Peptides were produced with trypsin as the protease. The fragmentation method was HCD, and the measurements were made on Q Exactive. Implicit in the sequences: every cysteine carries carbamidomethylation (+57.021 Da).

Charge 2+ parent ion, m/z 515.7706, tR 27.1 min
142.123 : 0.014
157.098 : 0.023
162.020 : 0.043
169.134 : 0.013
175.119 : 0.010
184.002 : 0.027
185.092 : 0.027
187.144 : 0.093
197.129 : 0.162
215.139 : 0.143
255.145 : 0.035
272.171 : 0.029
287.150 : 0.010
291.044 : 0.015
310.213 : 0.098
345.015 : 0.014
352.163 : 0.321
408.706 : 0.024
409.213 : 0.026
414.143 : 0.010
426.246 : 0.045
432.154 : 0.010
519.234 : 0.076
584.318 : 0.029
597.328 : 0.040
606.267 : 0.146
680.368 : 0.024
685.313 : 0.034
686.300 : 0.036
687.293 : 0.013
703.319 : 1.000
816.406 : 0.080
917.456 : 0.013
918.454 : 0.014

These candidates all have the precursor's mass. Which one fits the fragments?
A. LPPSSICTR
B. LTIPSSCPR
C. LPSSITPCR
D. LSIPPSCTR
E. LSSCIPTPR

B fits best. Count of matched b and y ions: 2 for A, 10 for B, 2 for C, 2 for D and 3 for E.

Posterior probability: 0.99
Peak identities: PS-CO internal = 157.098; y1 = 175.119; PS internal = 185.092; a2 = 187.144; b2-H2O = 197.129; b2 = 215.139; y2-NH3 = 255.145; y2 = 272.171; b3-H2O = 310.213; y6 2+ = 352.163; y7 2+ = 408.706; PSSC internal = 432.154; y4 = 519.234; y5 = 606.267; y6-H2O = 685.313; y6-NH3 = 686.300; y6 = 703.319; y7 = 816.406; y8 = 917.456; y8 13C = 918.454